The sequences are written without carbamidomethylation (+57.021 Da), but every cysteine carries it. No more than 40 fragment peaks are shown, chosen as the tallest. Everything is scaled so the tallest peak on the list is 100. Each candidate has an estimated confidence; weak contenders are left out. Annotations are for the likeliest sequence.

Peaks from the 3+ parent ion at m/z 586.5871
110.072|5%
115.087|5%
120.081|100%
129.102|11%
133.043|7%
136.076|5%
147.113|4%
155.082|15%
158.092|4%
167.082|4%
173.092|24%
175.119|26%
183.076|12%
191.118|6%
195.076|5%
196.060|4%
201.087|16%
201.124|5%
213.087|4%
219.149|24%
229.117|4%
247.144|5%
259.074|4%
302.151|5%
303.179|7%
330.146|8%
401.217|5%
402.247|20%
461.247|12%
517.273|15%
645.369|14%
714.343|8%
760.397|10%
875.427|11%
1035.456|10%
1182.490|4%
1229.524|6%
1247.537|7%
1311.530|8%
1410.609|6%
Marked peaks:
- Imm-F, 120.081
- y1, 175.119
- internal-FV-CO, 219.149
- a2, 173.092
- y3, 402.247
- b2, 201.087
- y4, 517.273
- y5, 645.369
- b2-H2O, 183.076
- y7, 875.427
- y8, 1035.456
- y6, 760.397
- y10, 1311.530
- b3-H2O, 330.146
- Imm-C(cam), 133.043
- y2, 303.179
- y10-CH4SO, 1247.537
- y11, 1410.609
- internal-VE-CO, 201.124
- internal-FV, 247.144
- internal-VE, 229.117
- y1-NH3, 158.092
- y9, 1182.490
Peptide: EAFVEM[+15.9949]CDDKDVQR
Est. probability: 0.99
Modified residues: oxidation on M6; Formula: C71H112N20O28S2; Theoretical neutral mass: 1756.7396 Da; Matched intensity: 76%; Bond coverage: 12 of 13; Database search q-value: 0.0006; Protein: Geranylgeranyl reductase (Synpcc7942_0385, Q31RA2); Location: 397-410; Organism: Synechococcus elongatus

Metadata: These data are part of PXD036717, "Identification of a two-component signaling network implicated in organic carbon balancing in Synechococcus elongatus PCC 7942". Taxonomy: Synechococcus elongatus PCC 7942 = FACHB-805. Proteolysis: trypsin. Analysis was carried out on Q Exactive. Fragment m/z values are singly charged equivalents where a charge could be assigned, and as recorded otherwise.